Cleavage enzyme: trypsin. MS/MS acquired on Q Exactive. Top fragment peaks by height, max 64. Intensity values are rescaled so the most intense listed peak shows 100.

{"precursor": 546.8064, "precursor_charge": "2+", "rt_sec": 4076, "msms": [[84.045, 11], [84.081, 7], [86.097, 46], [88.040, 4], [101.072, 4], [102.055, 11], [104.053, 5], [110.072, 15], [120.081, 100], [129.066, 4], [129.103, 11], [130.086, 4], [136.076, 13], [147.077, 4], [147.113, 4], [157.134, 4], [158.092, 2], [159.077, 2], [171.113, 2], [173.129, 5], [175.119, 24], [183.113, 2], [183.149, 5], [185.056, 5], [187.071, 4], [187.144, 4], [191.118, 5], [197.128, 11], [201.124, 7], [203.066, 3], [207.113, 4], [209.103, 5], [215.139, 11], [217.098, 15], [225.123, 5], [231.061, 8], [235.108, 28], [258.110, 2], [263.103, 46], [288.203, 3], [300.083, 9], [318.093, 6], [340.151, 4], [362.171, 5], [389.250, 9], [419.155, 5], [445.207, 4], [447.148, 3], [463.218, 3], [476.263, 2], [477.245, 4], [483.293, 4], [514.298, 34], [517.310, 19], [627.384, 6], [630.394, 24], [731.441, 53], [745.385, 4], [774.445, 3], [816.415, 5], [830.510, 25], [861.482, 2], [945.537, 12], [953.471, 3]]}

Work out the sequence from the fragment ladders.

Precursor record: m/z 546.8064 | charge 2+ | neutral mass 1091.598 Da.

With water plus a proton (19.018) as the starting point, the y ladder from the C-terminus reads:
y1 175.119: +156.101 = R
y2 288.203: +113.084 = L/I
y3 389.250: +101.047 = T
y4 517.310: +128.060 = Q
y5 630.394: +113.084 = L/I
y6 731.441: +101.047 = T
y7 830.510: +99.069 = V
y8 945.537: +115.027 = D
What is left from the last y ion to MH+: 147.07 = F

b series (read from the N-terminus; start 1.007, a proton):
b2 263.103: +262.096 = a gap that could be D + F, or M + M
b3 362.171: +99.068 = V
b4 463.218: +101.047 = T

The peptide assignment is FDVTLQTIR, for which the calculated mass is 1091.598 Da. The masses do not tell L from I, so that choice is not read from the ladders.

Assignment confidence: firm
Ion assignments:
84.045  imm. Q-NH3
86.097  imm. L/I
88.040  imm. D
101.072  imm. Q
120.081  imm. F
158.092  y1-NH3
173.129  VT-CO internal
175.119  y1
183.113  VT-H2O internal
187.144  TL-CO internal
197.128  TL-H2O internal
201.124  VT internal
215.139  TL internal
235.108  a2
263.103  b2
288.203  y2
362.171  b3
389.250  y3
445.207  b4-H2O
463.218  b4
517.310  y4
630.394  y5
731.441  y6
830.510  y7
945.537  y8